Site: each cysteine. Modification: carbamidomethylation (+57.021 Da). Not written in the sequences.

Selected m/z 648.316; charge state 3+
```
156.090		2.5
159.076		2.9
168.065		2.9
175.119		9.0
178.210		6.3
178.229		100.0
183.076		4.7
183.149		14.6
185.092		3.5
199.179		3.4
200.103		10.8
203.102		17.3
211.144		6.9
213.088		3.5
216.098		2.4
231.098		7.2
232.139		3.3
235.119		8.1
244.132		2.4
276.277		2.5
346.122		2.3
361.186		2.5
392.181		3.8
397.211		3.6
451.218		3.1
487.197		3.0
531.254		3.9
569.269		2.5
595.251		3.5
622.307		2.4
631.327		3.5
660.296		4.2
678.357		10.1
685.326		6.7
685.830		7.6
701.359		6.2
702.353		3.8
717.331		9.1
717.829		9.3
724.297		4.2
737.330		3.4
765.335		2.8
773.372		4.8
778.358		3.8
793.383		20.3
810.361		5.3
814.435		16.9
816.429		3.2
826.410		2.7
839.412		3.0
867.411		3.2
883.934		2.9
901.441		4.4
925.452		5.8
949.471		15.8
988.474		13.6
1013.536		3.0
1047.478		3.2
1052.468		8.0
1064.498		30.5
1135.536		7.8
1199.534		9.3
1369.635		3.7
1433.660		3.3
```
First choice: IPIGEPHFSQLESM[Oxidation]EGR
Confidence in the match: confident, 99%
Mods: oxidation on M14
Calculated mass: 1941.9255 Da
Cleavages seen: 10 of 16
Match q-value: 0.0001
Assigned peaks: y1 = 175.119, a2 = 183.149, b2 = 211.144, y2 = 232.139, y3 = 361.186, y5-CH4SO = 531.254, y5 = 595.251, y11-NH3²⁺ = 660.296, y12-CH4SO²⁺ = 685.326, y12-CH4SO²⁺ iso1 = 685.830, y12²⁺ = 717.331, y12²⁺ iso1 = 717.829, y6 = 724.297, y14-CH4SO²⁺ = 778.358, y14²⁺ = 810.361, y8-CH4SO = 901.441, y9-CH4SO = 988.474, y9 = 1052.468, y10-CH4SO = 1135.536, y10 = 1199.534, y12 = 1433.660
Probably mixed in: TEDGVDNLFER/2 at m/z 647.80, with b2 = 231.098, b3 = 346.122, y5 = 678.357, y6 = 793.383, y8 = 949.471, y9 = 1064.498

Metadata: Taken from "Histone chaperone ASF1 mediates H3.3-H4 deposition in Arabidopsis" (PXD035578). Biological source: Arabidopsis thaliana. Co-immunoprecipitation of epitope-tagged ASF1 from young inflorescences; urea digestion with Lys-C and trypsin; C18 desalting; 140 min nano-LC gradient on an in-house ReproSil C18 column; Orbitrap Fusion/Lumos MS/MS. Recorded for this sample: strain: Col-0; method: IP-MS, 140 min gradient, Orbitrap. Digestion protease: trypsin. Fragmented using HCD.